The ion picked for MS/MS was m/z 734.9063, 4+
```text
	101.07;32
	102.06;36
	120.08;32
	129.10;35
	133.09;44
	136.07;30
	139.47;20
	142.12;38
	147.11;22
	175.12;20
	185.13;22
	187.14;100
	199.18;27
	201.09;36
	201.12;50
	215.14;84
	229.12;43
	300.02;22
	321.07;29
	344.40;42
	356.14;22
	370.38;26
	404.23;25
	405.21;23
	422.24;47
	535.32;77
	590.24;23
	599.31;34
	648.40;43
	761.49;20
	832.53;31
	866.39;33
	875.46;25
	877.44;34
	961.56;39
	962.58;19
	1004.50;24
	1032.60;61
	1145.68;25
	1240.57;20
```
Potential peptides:
* ITPEEYAYIKNDIQIIAEALLIQFK (prob. 0.90)
Modified residues: none
Monoisotopic mass: 2935.5947 Da
Precursor mass error: +0.5 ppm
Order taken from the database: I1-T2, P3-I15, Q23-F24
Peak annotations:
```text
	101.07;32 <imm Q>
	102.06;36 <imm E>
	120.08;32 <imm F>
	129.10;35 <y1-H2O>
	133.09;44 <n/a>
	136.07;30 <imm Y>
	139.47;20 <n/a>
	142.12;38 <n/a>
	147.11;22 <y1>
	175.12;20 <n/a>
	185.13;22 <int(IA)>
	187.14;100 <a2>
	199.18;27 <n/a>
	201.09;36 <int(AE)>
	201.12;50 <int(DI-CO)>
	215.14;84 <b2>
	229.12;43 <int(DI)>
	300.02;22 <n/a>
	321.07;29 <n/a>
	344.40;42 <n/a>
	356.14;22 <int(PEE)>
	370.38;26 <n/a>
	404.23;25 <y3-H2O>
	405.21;23 <y3-NH3>
	422.24;47 <y3>
	535.32;77 <y4>
	590.24;23 <int(PEEYA)>
	599.31;34 <n/a>
	648.40;43 <y5>
	761.49;20 <y6>
	832.53;31 <y7>
	866.39;33 <n/a>
	875.46;25 <n/a>
	877.44;34 <n/a>
	961.56;39 <y8>
	962.58;19 <n/a>
	1004.50;24 <n/a>
	1032.60;61 <y9>
	1145.68;25 <y10>
	1240.57;20 <n/a>
```

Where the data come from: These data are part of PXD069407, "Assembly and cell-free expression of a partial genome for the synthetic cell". Conditions of this sample: material: cell-free expression reaction (PURE system); time: 16 h at 37 °C; extract: tryptic digest. The proteins had been digested by trypsin. The instrument used was Q Exactive.